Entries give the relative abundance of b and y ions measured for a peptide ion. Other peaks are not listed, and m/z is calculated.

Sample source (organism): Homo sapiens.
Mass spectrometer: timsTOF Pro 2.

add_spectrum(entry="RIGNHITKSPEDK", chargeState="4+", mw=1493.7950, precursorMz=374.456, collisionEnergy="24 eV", mz=np.array([391.182, 441.257, 488.235, 504.291, 578.316, 613.312, 691.400, 804.410, 920.542]), int=np.array([633, 612, 999, 809, 767, 957, 682, 570, 528]), annotation=["y3", "b4", "y4", "b9²⁺", "b5", "y11²⁺", "b6", "y7", "b8"])

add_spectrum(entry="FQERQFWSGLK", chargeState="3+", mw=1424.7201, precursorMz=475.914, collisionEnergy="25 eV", mz=np.array([317.218, 404.250, 511.283, 561.278, 575.804, 590.330, 639.833, 640.315, 689.337, 737.398, 836.405]), int=np.array([318, 887, 475, 412, 694, 251, 999, 305, 430, 367, 233]), annotation=["y3", "y4", "y8²⁺", "b4", "y9²⁺", "y5", "y10²⁺", "b10²⁺", "b5", "y6", "b6"])

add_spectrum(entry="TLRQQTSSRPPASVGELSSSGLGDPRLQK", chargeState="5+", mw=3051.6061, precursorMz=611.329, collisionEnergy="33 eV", mz=np.array([321.208, 371.240, 463.775, 492.285, 499.299, 529.789, 535.801, 578.315, 579.317, 622.833, 627.357, 641.409, 662.360, 679.375, 705.876, 728.405, 743.897, 755.410, 756.436, 772.407, 783.921, 813.458, 815.437, 848.442, 902.469, 904.984, 926.542, 948.500, 949.503, 983.563, 998.029, 1035.532, 1070.595, 1157.627, 1244.659]), int=np.array([102, 118, 177, 208, 56, 183, 234, 160, 190, 171, 98, 999, 165, 97, 381, 118, 118, 140, 105, 114, 242, 298, 89, 379, 110, 180, 112, 235, 150, 103, 220, 66, 62, 77, 54]), annotation=["y5²⁺", "b3", "y8²⁺", "y9²⁺", "b4", "b9²⁺", "y10²⁺", "b10²⁺", "y11²⁺", "y12²⁺", "b5", "y5", "b12²⁺", "y13²⁺", "b13²⁺", "b6", "y14²⁺", "b14²⁺", "y6", "y15²⁺", "b15²⁺", "y7", "b7", "b16²⁺", "b8", "b17²⁺", "y8", "b18²⁺", "y19²⁺", "y9", "y20²⁺", "b20²⁺", "y10", "y11", "y12"])

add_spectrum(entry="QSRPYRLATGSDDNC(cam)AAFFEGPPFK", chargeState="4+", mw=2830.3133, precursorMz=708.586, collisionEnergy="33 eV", mz=np.array([294.181, 391.234, 484.747, 486.772, 488.287, 545.308, 565.807, 609.323, 632.315, 666.836, 674.351, 724.350, 750.335, 781.371, 788.416, 821.419, 861.387, 896.905, 932.424, 968.488, 1005.958, 1039.525, 1110.562]), int=np.array([349, 263, 676, 388, 306, 693, 418, 413, 504, 530, 297, 999, 422, 392, 224, 879, 590, 612, 590, 392, 409, 336, 95]), annotation=["y2", "y3", "y8²⁺", "b8²⁺", "y4", "y5", "b10²⁺", "b11²⁺", "b5", "b12²⁺", "y6", "b13²⁺", "y13²⁺", "b14²⁺", "b6", "y7", "b15²⁺", "b16²⁺", "b17²⁺", "y8", "b18²⁺", "y9", "y10"])

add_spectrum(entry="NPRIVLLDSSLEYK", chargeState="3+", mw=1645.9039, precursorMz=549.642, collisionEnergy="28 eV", mz=np.array([310.176, 368.204, 421.201, 439.219, 461.279, 477.743, 481.288, 534.285, 552.303, 580.357, 639.335, 693.441, 726.367, 806.525, 841.394, 921.552, 954.478, 1067.562]), int=np.array([421, 367, 47, 363, 280, 487, 599, 443, 574, 999, 203, 614, 719, 185, 643, 334, 490, 400]), annotation=["y2", "b3", "y7²⁺", "y3", "b8²⁺", "y8²⁺", "b4", "y9²⁺", "y4", "b5", "y5", "b6", "y6", "b7", "y7", "b8", "y8", "y9"])

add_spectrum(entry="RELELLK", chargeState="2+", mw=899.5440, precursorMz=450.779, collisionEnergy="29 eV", mz=np.array([260.197, 399.235, 528.278, 615.408, 641.362, 754.446]), int=np.array([123, 131, 999, 133, 722, 364]), annotation=["y2", "b3", "b4", "y5", "b5", "b6"])

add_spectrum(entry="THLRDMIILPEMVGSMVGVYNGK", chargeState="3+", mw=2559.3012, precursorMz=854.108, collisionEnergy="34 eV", mz=np.array([312.167, 319.169, 434.229, 490.771, 547.313, 660.361, 725.881, 754.366, 775.415, 803.926, 847.436, 847.442, 867.439, 867.451, 912.962, 962.496, 969.498, 980.535, 991.007, 1011.493, 1040.541, 1093.619, 1105.062, 1122.073, 1179.094, 1241.602, 1370.644, 1450.755]), int=np.array([277, 234, 284, 999, 576, 392, 521, 96, 313, 356, 196, 167, 184, 280, 289, 337, 122, 177, 251, 251, 229, 483, 406, 268, 284, 136, 115, 265]), annotation=["b5²⁺", "y6²⁺", "b7²⁺", "b8²⁺", "b9²⁺", "b11²⁺", "b12²⁺", "b6", "b13²⁺", "b14²⁺", "y16²⁺", "b15²⁺", "y8", "b7", "b16²⁺", "b17²⁺", "y18²⁺", "b8", "b18²⁺", "y10", "b19²⁺", "b9", "y20²⁺", "b20²⁺", "b21²⁺", "y12", "y13", "b12"])